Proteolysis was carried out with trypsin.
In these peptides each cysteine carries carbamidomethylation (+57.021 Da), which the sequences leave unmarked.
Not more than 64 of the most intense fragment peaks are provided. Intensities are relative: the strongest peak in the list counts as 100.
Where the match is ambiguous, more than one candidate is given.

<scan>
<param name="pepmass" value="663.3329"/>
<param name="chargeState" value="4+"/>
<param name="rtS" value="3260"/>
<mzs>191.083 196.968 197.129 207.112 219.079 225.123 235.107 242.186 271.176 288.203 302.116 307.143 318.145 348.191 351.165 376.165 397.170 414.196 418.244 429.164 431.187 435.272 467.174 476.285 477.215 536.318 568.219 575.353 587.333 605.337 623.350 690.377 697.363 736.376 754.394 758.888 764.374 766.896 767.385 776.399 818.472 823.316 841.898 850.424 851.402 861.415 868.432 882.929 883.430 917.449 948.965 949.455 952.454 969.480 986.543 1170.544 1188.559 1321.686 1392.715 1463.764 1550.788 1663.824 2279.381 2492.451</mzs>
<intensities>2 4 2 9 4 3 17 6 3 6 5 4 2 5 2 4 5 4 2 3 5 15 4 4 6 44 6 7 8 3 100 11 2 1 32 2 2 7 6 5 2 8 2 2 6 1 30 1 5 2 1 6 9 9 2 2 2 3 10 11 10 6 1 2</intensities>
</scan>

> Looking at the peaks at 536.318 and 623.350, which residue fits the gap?
The match is serine (S): gap 87.032, residue mass 87.032.

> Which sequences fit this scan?
YALKVDKPASTM[Oxidation]AASMTNMSTFLR
Estimated confidence: 99%
Other contenders: nothing close

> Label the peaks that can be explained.
y5 623.350
y4 536.318
y6 754.394
y7 868.432
b2 235.107
y3 435.272
b6 690.377
b14 1463.764
b13 1392.715
b15 1550.788
y8 969.480
y8-NH3 952.454
a2 207.112
b5 575.353
b15-H2O++ 766.896
b15-NH3++ 767.385
y7-NH3 851.402
y2 288.203
b16-H2O 1663.824
LK internal 242.186
b17-NH3++ 883.430
b3 348.191
b4 476.285
M[Oxidation]A internal 219.079
y2-NH3 271.176
b12 1321.686
y5-H2O 605.337
M[Oxidation]A-CO internal 191.083
y3-NH3 418.244
y7-H2O 850.424
b7 818.472
b18++ 948.965
y6-H2O 736.376
b17-H2O++ 882.929

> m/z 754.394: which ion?
m/z 754.394, ion y6, the last 6 residues (MSTFLR), charge 1+.

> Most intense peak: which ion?
The peak at m/z 623.350 is assigned to y5, which represents the last 5 residues (STFLR), charge 1+.

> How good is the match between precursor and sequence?
The calculated value is m/z 663.3314, and the resulting error is +2.3 ppm.

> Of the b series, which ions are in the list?
b2, b3, b4, b5, b6, b7, b12, b13, b14, b15 and b18.